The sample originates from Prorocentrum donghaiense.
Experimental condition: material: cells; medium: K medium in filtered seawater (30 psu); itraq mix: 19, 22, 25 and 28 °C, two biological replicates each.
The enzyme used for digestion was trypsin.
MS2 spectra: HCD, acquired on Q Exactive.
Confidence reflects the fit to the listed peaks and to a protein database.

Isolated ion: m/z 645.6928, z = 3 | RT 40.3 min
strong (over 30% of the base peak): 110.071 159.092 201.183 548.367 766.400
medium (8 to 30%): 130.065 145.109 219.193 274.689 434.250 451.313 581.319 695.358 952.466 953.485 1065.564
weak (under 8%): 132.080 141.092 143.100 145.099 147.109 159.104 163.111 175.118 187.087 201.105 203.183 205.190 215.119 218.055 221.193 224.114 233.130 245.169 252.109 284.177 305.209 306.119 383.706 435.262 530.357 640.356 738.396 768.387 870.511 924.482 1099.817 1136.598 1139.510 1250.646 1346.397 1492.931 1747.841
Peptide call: [iTRAQ8plex]-EFNAWLANHPK[iTRAQ8plex]
Conf.: 0.99
Alternative assignments: nothing close
Modified residues: an iTRAQ 8-plex tag on the N-terminus and an iTRAQ 8-plex tag on K11
Chemical formula: C76[13C]14H135N23[15N]2O22
Precursor mass error: -3.0 ppm
Share of listed intensity explained: 72%
Backbone bonds with an ion: 10 of 10
Stretches of unproven order: none
Ions assigned:
110.071: imm H
548.367: y2
159.092: imm W
766.400: b4
434.250: b1
451.313: y1
695.358: b3
952.466: b5
581.319: b2
1065.564: b6
274.689: y2^2
1250.646: b8
1136.598: b7
305.209: tag ion
870.511: y5
252.109: int(NH)
924.482: a5
224.114: int(NH-28)
530.357: y2-18